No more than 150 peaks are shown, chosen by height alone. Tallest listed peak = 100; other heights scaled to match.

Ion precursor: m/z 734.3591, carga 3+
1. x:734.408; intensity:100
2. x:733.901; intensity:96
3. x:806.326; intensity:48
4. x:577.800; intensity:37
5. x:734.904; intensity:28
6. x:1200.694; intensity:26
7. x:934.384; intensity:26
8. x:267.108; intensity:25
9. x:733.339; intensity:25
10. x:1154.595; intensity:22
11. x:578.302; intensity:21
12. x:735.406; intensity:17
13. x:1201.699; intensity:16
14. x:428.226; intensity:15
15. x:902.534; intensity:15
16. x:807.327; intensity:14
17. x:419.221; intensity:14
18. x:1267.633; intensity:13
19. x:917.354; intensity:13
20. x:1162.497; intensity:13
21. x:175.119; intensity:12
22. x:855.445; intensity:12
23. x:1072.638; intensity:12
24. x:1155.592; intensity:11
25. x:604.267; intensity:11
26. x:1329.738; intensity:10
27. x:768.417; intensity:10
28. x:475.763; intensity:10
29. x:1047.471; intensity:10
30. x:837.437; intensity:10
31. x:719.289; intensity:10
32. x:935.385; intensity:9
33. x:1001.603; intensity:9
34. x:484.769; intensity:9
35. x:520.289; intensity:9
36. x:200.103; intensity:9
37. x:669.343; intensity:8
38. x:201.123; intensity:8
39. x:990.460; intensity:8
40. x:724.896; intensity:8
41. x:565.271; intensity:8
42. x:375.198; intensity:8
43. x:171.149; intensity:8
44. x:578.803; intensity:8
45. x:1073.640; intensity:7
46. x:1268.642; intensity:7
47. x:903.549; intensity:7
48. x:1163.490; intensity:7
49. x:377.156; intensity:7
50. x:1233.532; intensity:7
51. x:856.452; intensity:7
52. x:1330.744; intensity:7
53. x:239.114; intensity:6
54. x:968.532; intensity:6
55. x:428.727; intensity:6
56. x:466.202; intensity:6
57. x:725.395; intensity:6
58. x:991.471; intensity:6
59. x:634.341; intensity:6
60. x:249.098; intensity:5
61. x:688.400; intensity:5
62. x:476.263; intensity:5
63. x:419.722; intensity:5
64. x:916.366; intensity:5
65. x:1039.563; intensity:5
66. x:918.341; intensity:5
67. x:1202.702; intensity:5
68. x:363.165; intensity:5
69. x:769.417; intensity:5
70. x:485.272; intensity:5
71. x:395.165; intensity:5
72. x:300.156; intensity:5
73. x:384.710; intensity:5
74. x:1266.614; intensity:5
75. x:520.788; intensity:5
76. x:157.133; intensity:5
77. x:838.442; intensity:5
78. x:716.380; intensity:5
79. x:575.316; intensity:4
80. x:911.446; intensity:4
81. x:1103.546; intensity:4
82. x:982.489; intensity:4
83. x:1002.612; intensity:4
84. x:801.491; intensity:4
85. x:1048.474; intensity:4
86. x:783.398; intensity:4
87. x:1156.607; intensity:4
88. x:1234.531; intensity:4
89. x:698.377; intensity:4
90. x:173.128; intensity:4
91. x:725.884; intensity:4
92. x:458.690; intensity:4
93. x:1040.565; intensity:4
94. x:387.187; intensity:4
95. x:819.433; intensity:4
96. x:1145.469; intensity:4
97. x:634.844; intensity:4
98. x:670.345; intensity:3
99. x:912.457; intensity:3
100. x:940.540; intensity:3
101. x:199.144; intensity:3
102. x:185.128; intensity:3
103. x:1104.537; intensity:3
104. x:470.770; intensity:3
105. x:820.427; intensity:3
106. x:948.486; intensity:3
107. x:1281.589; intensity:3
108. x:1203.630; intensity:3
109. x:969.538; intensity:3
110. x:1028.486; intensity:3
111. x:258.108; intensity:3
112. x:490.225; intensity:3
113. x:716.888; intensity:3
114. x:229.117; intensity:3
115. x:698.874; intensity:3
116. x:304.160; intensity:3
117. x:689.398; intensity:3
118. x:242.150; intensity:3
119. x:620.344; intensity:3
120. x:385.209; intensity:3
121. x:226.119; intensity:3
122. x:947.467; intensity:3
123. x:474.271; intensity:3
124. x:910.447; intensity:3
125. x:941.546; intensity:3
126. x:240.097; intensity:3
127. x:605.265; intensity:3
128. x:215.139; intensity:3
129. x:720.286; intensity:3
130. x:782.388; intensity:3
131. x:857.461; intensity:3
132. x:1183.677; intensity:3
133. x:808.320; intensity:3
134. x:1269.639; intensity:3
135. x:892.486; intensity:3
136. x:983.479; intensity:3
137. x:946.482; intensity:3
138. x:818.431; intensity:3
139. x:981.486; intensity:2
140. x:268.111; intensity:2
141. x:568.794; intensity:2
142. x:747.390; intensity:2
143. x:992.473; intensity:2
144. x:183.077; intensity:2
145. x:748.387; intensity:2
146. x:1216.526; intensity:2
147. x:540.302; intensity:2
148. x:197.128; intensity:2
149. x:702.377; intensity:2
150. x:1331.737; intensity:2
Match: HRVFEVSLADLQSDNDAER - firm
PTMs: none; Theoretical neutral mass: 2200.0509 Da; Error: +2.1 ppm; Taxon: Nasonia vitripennis; Measured neutral mass: 2200.055 Da; Order taken from the database: H1-F4
Assignments: 806.326 -> y_7, 577.800 -> b_10++, 934.384 -> y_8, 1154.595 -> b_10, 578.302 -> b_10++ iso1, 428.226 -> b_7++, 807.327 -> y_7 iso1, 419.221 -> b_7-H2O++, 917.354 -> y_8-NH3, 1162.497 -> y_10, 175.119 -> y_1, 855.445 -> b_7, 1155.592 -> b_10 iso1, 604.267 -> y_5, 768.417 -> b_6, 475.763 -> b_8-H2O++, 1047.471 -> y_9, 837.437 -> b_7-H2O, 719.289 -> y_6, 935.385 -> y_8 iso1, 484.769 -> b_8++, 520.289 -> b_9++, 669.343 -> b_5, 201.123 -> int. SL, 375.198 -> y_3, 578.803 -> b_10++ iso2, 1233.532 -> y_11, 856.452 -> b_7 iso1, 968.532 -> b_8, 428.727 -> b_7++ iso1, 634.341 -> b_11++, 476.263 -> b_8-H2O++ iso1, 419.722 -> b_7-H2O++ iso1, 916.366 -> y_8-H2O, 1039.563 -> b_9, 769.417 -> b_6 iso1, 485.272 -> b_8++ iso1, 300.156 -> int. LAD, 384.710 -> b_6++, 520.788 -> b_9++ iso1, 157.133 -> int. LA-CO, 838.442 -> b_7-H2O iso1, 1048.474 -> y_9 iso1, 1234.531 -> y_11 iso1, 698.377 -> b_12++, 173.128 -> int. SL-CO, 458.690 -> y_8-H2O++, 1040.565 -> b_9 iso1, 387.187 -> int. SLAD, 1145.469 -> y_10-NH3, 634.844 -> b_11++ iso1, 670.345 -> b_5 iso1, 940.540 -> a_8, 185.128 -> int. LA, 969.538 -> b_8 iso1, 490.225 -> y_4, 229.117 -> int. EV, 698.874 -> b_12++ iso1, 304.160 -> y_2, 242.150 -> int. LQ, 385.209 -> b_6++ iso1, 941.546 -> a_8 iso1, 605.265 -> y_5 iso1, 720.286 -> y_6 iso1, 857.461 -> b_7 iso2, 568.794 -> b_10-H2O++, 540.302 -> b_4

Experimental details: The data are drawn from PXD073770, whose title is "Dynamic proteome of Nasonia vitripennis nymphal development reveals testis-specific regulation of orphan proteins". The sample under study is from Nasonia vitripennis. Digested with trypsin. MS used: Q Exactive HF.